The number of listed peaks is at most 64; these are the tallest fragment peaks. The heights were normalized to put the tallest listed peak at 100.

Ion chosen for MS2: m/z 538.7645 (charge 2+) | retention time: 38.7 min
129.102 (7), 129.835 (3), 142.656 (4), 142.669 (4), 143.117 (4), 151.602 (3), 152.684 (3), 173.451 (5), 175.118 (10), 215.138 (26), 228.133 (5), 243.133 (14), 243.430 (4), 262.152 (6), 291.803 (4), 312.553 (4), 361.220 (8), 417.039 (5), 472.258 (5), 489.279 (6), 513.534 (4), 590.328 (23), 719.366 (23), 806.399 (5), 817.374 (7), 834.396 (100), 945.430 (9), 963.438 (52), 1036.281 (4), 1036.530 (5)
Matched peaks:
175.118: y1 +R
262.152: y2 +S
361.220: y3 +V
489.279: y4 +Q
590.328: y5 +T
719.366: y6 +E
834.396: y7 +D
963.438: y8 +E
243.133: b2 +IE
472.258: y4-NH3
817.374: y7-NH3
945.430: y8-H2O
215.138: a2
228.133: int(QV)
Shortlist:
1. IEDETQVSR (0.99)
PTMs: none
Theoretical neutral mass: 1075.5146 Da
Error: -0.1 ppm
Matched intensity: 81%
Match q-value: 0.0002
From protein: Mediator of RNA polymerase II transcription subunit 22 (MED22, Q15528)
Order taken from the database: none

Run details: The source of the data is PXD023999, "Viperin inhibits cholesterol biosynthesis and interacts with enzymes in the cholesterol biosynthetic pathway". The biological source of the sample is Homo sapiens. The sample: strain: HEK293T; material: cells; genotype: 3x-FLAG empty vector; treatment: anti-FLAG pull-down; extract: anti-FLAG immunoprecipitation. Cleaved with trypsin. Acquisition details: instrument Orbitrap Fusion, fragmentation HCD.